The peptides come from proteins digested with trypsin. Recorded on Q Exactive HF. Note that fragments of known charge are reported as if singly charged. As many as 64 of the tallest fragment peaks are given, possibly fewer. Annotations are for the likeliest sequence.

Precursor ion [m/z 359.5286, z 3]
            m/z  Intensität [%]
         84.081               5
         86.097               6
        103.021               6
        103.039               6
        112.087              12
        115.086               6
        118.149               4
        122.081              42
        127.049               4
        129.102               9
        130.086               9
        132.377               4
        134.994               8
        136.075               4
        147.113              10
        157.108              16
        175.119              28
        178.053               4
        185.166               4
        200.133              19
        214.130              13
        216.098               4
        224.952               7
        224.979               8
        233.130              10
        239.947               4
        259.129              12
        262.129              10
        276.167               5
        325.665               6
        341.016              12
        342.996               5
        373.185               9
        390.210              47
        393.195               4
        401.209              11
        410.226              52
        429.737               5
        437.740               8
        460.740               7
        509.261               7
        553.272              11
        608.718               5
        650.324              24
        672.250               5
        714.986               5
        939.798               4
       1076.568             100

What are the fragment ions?
y1: 175.12
y2: 276.17
y3: 390.21
y4: 553.27
y5: 650.32
y5^2: 325.67
y7^2: 460.74
b2^2: 157.11
b3^2: 214.13
b6^2: 401.21
y3-NH3: 373.19
b3-NH3: 410.23
p: 1076.57
immonium R-NH3: 112.09
immonium Y: 136.08

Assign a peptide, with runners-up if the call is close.
  RRNPYNTR (confidence 99%)

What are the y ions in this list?
y1, y2, y3, y4, y5 and y7.

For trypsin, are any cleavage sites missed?
It contains 2, located after R1 and R2.

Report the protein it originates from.
Large ribosomal subunit protein eL34A (RPL34A, P87262, Saccharomyces cerevisiae), residues 9 to 16 (shared; other genes: 1).